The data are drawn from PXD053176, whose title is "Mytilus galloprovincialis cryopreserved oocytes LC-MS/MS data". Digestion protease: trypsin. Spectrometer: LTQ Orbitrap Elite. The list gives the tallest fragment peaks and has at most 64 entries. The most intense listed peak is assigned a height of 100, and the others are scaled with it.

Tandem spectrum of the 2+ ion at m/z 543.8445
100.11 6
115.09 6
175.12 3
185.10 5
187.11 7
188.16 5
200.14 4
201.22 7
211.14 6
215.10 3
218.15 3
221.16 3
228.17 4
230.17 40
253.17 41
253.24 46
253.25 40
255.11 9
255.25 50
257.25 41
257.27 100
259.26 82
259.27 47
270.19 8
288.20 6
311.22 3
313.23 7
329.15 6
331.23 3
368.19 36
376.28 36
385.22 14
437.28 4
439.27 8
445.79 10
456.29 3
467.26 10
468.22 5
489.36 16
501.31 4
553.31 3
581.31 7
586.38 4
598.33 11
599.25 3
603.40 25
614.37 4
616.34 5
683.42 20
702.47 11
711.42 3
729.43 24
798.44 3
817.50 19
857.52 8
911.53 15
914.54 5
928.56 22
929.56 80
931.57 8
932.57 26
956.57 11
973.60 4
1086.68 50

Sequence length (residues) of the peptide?
Residue count: 7.

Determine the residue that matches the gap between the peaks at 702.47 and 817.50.
The distance between the peaks is 115.03, which fits the residue mass of aspartate (D), 115.03.

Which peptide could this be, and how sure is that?
LRDVNIK[+229.1629]
Probability: 0.99
Also possible: n/a

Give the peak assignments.
whole tag 230.17
b2-NH3 253.17
b2 270.19
DVN internal 329.15
b3-NH3 368.19
y1 376.28
b3 385.22
b4-NH3 467.26
y2 489.36
b5-NH3 581.31
y3-NH3 586.38
b5 598.33
y3 603.40
a6 683.42
y4 702.47
b6 711.42
y5 817.50
y6-NH3 956.57
y6 973.60
precursor 1086.68